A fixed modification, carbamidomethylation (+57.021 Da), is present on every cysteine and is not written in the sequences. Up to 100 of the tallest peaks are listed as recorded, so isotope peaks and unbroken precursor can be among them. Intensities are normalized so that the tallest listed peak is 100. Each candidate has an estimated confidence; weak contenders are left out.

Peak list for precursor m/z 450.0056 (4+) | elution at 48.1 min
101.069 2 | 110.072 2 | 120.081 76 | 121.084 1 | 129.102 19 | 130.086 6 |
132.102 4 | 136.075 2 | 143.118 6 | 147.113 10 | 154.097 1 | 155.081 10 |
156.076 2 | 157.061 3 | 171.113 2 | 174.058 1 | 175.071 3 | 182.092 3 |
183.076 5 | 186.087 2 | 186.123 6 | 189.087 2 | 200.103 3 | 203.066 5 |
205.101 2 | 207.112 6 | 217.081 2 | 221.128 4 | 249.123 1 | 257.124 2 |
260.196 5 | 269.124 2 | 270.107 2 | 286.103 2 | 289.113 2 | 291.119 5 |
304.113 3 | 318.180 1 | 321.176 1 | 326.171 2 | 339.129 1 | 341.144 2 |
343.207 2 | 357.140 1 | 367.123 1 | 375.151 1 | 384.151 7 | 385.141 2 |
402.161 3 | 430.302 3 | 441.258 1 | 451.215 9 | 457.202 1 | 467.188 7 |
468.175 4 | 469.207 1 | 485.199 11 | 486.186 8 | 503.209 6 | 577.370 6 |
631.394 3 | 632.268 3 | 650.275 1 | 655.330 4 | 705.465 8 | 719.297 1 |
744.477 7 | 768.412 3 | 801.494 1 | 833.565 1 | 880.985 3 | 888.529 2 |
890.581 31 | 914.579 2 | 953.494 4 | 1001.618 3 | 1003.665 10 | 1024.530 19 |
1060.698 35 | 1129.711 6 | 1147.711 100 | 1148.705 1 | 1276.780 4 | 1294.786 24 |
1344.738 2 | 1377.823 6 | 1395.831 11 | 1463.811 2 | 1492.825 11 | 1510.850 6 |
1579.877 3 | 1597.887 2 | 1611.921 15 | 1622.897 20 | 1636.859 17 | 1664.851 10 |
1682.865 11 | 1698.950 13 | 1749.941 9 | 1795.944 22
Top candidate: QASDTFSGIGKKFGLLK
Confidence: high, 90%
Runners-up: none
Modified residues: none
Theoretical neutral mass: 1795.9832 Da
Precursor mass error: +5.6 ppm
Explained intensity: 59%
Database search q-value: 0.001
Taxon: Homo sapiens
Precursor neutral mass: 1795.993 Da
Assignments:
147.113,y1
260.196,y2
430.302,y4
577.370,y5
705.465,y6
833.565,y7
890.581,y8
1003.665,y9
1147.711,y11
1294.786,y12
1395.831,y13
1510.850,y14
1597.887,y15
200.103,b2
402.161,b4
503.209,b5
650.275,b6
129.102,y1-H2O
130.086,y1-NH3
1129.711,y11-H2O
1276.780,y12-H2O
1377.823,y13-H2O
1579.877,y15-H2O
182.092,b2-H2O
183.076,b2-NH3
269.124,b3-H2O
270.107,b3-NH3
384.151,b4-H2O
485.199,b5-H2O
486.186,b5-NH3
632.268,b6-H2O
719.297,b7-H2O
101.069,a1
143.118,int(GI-CO)
171.113,int(GI)
175.071,int(SD-CO)
186.123,int(GK)
189.087,int(DT-CO)
203.066,int(SD)
217.081,int(DT)
221.128,int(TF-CO)
249.123,int(TF)
286.103,int(SDT-H2O)
304.113,int(SDT)
318.180,int(FGL)
375.151,int(ASDT)
120.081,imm F
121.084,imm F isotope

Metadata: Derived from Homo sapiens. Biopsies were homogenised in 6 M guanidine HCl, proteins were precipitated with 80% acetonitrile, and peptides were cleaned by HLB micro-elution SPE, then reduced and alkylated. Nano/normal-flow LC-MS/MS ran on a Q Exactive Plus with data-dependent acquisition; peptides were identified in Peaks. The sample: material: jejunum biopsy tissue; extract: peptides, guanidine HCl homogenate, acetonitrile precipitation, HLB solid phase extraction, reduced and alkylated. No protease was added before measurement.